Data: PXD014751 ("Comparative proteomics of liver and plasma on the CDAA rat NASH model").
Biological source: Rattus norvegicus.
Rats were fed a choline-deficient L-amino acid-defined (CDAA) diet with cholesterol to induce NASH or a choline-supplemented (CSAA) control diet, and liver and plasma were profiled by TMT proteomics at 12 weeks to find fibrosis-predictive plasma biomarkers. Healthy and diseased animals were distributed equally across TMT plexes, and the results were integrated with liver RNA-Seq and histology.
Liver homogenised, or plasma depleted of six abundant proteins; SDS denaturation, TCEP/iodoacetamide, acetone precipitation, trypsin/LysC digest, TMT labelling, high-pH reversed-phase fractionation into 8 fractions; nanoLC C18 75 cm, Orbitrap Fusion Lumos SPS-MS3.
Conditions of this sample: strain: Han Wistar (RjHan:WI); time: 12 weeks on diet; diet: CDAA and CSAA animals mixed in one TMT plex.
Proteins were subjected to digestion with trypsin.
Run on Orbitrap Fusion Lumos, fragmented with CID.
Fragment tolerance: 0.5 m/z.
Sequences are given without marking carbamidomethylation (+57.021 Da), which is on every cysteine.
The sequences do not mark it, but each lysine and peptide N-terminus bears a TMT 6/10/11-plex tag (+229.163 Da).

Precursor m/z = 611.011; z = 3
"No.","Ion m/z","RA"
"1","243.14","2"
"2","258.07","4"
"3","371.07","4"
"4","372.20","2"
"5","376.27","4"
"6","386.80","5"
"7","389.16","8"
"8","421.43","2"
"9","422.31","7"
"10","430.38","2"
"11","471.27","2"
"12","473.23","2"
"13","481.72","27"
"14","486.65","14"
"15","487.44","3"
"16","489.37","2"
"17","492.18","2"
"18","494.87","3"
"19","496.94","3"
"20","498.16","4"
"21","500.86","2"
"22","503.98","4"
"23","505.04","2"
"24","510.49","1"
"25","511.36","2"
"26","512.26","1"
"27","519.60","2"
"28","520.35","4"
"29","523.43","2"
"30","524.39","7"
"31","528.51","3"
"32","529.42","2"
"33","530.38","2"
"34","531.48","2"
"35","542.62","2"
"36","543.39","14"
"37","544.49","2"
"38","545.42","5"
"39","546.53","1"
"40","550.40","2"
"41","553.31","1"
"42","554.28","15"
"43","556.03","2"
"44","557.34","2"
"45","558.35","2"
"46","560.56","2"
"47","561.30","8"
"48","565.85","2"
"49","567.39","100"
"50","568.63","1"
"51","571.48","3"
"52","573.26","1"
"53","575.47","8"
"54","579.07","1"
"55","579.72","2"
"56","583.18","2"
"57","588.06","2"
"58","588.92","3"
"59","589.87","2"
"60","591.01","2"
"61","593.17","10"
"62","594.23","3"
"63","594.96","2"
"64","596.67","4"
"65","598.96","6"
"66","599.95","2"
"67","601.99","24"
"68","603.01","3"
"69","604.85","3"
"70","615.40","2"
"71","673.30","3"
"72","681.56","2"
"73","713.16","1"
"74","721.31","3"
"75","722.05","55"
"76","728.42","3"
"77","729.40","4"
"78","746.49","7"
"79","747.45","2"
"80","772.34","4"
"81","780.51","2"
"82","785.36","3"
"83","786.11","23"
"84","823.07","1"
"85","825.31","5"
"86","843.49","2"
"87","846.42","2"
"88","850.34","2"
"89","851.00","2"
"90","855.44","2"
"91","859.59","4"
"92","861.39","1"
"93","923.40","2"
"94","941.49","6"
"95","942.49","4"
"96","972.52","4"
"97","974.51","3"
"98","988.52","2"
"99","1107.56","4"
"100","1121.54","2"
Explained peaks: 389.16 y3+ +QEL | 746.49 y4+ +K | 859.59 y5+ +L | 494.87 y6++ +E | 530.38 y7++ +A | 545.42 b3+ +DAE | 673.30 b4+ +Q | 772.34 b5+ +V | 972.52 b7+ +AE | 543.39 b8++ +L | 722.05 b9++ +K | 786.11 b10++ +Q | 243.14 y2-H2O+ | 486.65 b7++ or y6-NH3++ | 546.53 b3+ 13C | 747.45 y4+ 13C
Matches:
1) DAEQVAELKQEL - 99%
Molecular formula: C74[13C]8H137N17[15N]2O27
Calculated mass: 1830.0140 Da
Intensity explained: 28%
Backbone bonds with an ion: 8 of 11
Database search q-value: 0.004
Protein match: General vesicular transport factor p115 (Uso1, P41542)
Position in protein: 783-794
Species: Rattus norvegicus
Precursor neutral mass: 1830.011 Da
Cleavage: one end was not made by the enzyme